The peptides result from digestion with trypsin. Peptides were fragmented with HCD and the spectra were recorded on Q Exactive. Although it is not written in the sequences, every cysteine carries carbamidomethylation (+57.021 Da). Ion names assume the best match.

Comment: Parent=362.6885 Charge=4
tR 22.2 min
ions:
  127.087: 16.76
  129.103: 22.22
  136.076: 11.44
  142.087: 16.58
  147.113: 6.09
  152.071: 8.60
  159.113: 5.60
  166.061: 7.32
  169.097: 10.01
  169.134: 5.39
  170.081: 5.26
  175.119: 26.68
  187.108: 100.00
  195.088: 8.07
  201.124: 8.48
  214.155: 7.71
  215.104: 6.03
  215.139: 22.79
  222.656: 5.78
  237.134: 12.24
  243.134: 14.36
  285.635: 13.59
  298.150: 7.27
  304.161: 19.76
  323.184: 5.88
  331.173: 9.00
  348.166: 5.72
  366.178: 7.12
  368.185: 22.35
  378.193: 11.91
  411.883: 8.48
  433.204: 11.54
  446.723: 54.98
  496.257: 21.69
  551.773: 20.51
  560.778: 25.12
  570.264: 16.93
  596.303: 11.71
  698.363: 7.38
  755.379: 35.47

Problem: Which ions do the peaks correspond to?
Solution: 175.12 y1, 187.11 a2, 195.09 int HG, 215.10 b2, 215.14 int IE-CO, 237.13 int VH, 243.13 int IE, 285.64 y4++, 298.15 y7+++, 304.16 y2, 323.18 int HGK, 331.17 y8+++, 348.17 int EVH-H2O, 366.18 int EVH, 378.19 y6++, 411.88 y10+++, 433.20 y3, 446.72 y7++, 496.26 y8++, 551.77 y9-H2O++, 560.78 y9++, 570.26 y4, 698.36 y5, 755.38 y6

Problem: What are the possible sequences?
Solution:
1. DVIEVHGKHEER (prob. 0.99)

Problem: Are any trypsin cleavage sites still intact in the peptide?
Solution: Total missed: 1 (after K8).